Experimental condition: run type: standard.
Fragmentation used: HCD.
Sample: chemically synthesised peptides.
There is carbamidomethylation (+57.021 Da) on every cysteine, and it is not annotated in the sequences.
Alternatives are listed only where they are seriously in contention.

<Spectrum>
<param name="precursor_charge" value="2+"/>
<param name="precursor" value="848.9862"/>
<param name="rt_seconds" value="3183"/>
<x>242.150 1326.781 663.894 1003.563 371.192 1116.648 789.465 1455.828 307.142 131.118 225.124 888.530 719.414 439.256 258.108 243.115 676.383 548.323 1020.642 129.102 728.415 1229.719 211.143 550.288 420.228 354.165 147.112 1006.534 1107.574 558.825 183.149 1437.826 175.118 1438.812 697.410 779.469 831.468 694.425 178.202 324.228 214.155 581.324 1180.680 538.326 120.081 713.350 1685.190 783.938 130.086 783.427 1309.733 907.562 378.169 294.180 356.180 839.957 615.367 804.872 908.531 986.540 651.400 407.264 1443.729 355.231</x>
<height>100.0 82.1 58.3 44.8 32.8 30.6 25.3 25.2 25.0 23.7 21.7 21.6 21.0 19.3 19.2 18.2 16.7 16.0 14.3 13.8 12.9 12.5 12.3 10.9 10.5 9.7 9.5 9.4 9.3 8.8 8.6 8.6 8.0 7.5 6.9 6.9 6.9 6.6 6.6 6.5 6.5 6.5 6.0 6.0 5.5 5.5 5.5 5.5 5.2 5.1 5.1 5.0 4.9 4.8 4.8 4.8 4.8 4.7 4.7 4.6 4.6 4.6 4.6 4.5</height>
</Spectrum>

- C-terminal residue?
  Lysine [K].

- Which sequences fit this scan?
  1) LQEPLLDVLQKLCK: secure, 99%

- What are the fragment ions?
  129.102 y1-H2O | 130.086 y1-NH3 | 147.112 y1 | 183.149 int(PL-CO) | 211.143 int(PL) | 214.155 a2 | 225.124 b2-NH3 | 242.150 b2 | 258.108 int(QE) | 307.142 y2 | 324.228 int(PLL) | 354.165 b3-NH3 | 371.192 b3 | 420.228 y3 | 439.256 int(PLLD) | 538.326 int(PLLDV) | 548.323 y4 | 558.825 y9++ | 581.324 b5 | 615.367 y10++ | 663.894 y11++ | 676.383 y5 | 719.414 y12-H2O++ | 728.415 y12++ | 783.427 y13-H2O++ | 783.938 y13-NH3++ | 789.465 y6 | 888.530 y7 | 986.540 y8-NH3 | 1003.563 y8 | 1116.648 y9 | 1229.719 y10 | 1326.781 y11 | 1437.826 y12-H2O | 1438.812 y12-NH3 | 1455.828 y12

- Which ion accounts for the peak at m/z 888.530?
  Ion: y7. m/z: 888.530. Corresponds to the last 7 residues (VLQKLCK), charge 1+.